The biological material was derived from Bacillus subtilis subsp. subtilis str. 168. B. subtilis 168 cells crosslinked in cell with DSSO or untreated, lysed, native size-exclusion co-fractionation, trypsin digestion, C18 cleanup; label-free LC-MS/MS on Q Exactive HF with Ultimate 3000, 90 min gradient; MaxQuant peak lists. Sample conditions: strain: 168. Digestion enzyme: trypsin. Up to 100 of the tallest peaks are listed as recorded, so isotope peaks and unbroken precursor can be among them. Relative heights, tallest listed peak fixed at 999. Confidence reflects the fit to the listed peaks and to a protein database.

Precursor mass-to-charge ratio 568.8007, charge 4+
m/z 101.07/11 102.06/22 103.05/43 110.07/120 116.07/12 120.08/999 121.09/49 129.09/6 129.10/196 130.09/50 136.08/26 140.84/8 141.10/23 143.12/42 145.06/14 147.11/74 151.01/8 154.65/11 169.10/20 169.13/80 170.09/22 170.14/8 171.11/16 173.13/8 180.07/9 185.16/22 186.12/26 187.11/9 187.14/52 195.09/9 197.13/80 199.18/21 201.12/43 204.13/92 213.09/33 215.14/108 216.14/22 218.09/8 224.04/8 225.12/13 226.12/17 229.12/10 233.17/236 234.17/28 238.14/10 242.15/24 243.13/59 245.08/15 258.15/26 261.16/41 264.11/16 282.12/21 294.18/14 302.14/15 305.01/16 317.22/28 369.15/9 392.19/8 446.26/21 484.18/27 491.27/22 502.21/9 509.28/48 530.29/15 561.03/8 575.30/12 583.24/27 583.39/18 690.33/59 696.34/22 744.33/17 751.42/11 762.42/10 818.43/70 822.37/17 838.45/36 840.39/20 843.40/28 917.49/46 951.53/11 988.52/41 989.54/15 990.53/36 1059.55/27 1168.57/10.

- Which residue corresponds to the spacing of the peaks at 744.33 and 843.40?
  The distance between the peaks is 99.07, which fits the residue mass of valine (V), 99.07.

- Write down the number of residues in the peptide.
  It contains 22 residues.

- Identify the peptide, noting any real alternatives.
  {"FLSGHSDVLSGLAAVKDEELGK": "near certain, 99%"}

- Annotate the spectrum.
  147.11 = y(1); 204.13 = y(2); 317.22 = y(3); 446.26 = y(4); 575.30 = y(5); 690.33 = y(6); 818.43 = y(7); 917.49 = y(8); 988.52 = y(9); 1059.55 = y(10); 530.29 = y(10)^2; 261.16 = b(2); 744.33 = b(7); 843.40 = b(8); 129.10 = y(1)-H2O; 130.09 = y(1)-NH3; 186.12 = y(2)-H2O; 187.11 = y(2)-NH3; 233.17 = a(2); 143.12 = int. GL-CO; 145.06 = int. SG; 171.11 = int. GL; 173.13 = int. LS-CO; 195.09 = int. GH; 201.12 = int. LS; 215.14 = int. EL-CO; 225.12 = int. EL-H2O; 242.15 = int. GLA; 243.13 = int. EL; 245.08 = int. DE; 258.15 = int. LSG; 264.11 = int. SGH-H2O; 282.12 = int. SGH; 302.14 = int. SDV; 369.15 = int. SGHS; 102.06 = Imm-E; 110.07 = Imm-H; 120.08 = Imm-F; 121.09 = Imm-F 13C; 216.14 = int. EL-CO 13C; 234.17 = a(2) 13C

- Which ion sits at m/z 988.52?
  At m/z 988.52: y(9), corresponding to the last 9 residues (AVKDEELGK), charge 1+.

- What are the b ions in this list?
  b2, b7 and b8.

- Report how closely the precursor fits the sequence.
  m/z calculated: 568.8009. Resulting error: -0.4 ppm.